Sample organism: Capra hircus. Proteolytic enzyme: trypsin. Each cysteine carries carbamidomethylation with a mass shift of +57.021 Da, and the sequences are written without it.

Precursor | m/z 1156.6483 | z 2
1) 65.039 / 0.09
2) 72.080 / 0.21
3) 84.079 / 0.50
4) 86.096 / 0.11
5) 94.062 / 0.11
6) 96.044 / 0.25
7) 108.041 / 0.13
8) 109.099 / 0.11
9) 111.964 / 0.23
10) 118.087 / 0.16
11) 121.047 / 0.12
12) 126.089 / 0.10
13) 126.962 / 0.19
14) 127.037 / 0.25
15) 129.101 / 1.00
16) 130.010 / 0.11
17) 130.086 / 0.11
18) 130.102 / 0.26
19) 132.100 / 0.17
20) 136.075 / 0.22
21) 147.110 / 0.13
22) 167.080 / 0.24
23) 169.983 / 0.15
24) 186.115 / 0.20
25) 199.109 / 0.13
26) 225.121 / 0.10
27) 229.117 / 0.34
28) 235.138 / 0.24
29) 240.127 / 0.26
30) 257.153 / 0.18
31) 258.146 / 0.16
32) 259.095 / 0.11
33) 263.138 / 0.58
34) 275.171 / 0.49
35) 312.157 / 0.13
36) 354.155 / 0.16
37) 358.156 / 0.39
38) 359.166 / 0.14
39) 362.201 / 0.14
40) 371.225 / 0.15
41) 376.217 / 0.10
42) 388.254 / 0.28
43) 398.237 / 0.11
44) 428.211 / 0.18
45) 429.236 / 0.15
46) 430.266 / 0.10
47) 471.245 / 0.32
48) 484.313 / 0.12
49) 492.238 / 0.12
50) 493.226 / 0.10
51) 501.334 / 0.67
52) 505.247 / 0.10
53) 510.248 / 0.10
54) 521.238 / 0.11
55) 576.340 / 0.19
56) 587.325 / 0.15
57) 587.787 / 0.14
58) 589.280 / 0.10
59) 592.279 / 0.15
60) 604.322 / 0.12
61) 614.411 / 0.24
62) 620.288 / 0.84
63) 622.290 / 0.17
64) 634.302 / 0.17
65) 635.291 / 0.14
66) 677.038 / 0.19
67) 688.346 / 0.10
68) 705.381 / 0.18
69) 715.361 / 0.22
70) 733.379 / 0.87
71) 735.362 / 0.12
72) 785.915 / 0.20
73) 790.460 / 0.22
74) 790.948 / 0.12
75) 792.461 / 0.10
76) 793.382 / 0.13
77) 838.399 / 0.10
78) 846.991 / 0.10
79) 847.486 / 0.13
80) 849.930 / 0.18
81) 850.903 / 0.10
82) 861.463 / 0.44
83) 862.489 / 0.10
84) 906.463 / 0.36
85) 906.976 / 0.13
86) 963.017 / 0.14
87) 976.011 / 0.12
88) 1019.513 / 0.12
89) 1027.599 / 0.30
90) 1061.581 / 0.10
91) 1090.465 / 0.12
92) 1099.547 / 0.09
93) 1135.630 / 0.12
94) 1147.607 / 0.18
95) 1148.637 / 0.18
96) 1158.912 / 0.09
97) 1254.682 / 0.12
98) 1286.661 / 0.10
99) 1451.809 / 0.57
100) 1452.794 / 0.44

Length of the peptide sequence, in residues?
It contains 20 residues.

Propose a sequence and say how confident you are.
VYVEELKPTPEGNLEILLQK (confidence 99%)

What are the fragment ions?
72.080 is V immonium | 84.079 is K-NH3 immonium | 86.096 is L/I immonium | 129.101 is y1-H2O+ | 130.086 is y1-NH3+ | 136.075 is Y immonium | 147.110 is y1+ | 258.146 is y2-NH3+ | 263.138 is b2+ | 275.171 is y2+ | 358.156 is int VEE | 362.201 is b3+ | 371.225 is y3-NH3+ | 388.254 is y3+ | 471.245 is int VEEL | 484.313 is y4-NH3+ | 501.334 is y4+ | 614.411 is y5+ | 620.288 is b5+ | 705.381 is a6+ | 715.361 is b6-H2O+ | 733.379 is b6+ | 790.460 is y14++ | 846.991 is y15++ | 847.486 is y15++ iso1 | 849.930 is b15++ | 861.463 is b7+ | 906.463 is b16++ | 963.017 is b17++ | 1027.599 is y9+ | 1147.607 is prec-H2O++ | 1451.809 is y13+

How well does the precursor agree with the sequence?
That is an error of +6.3 ppm, since the calculated m/z is 1156.6410.

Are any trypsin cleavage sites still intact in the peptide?
None were missed.

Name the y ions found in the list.
y1, y2, y3, y4, y5, y9, y13, y14 and y15.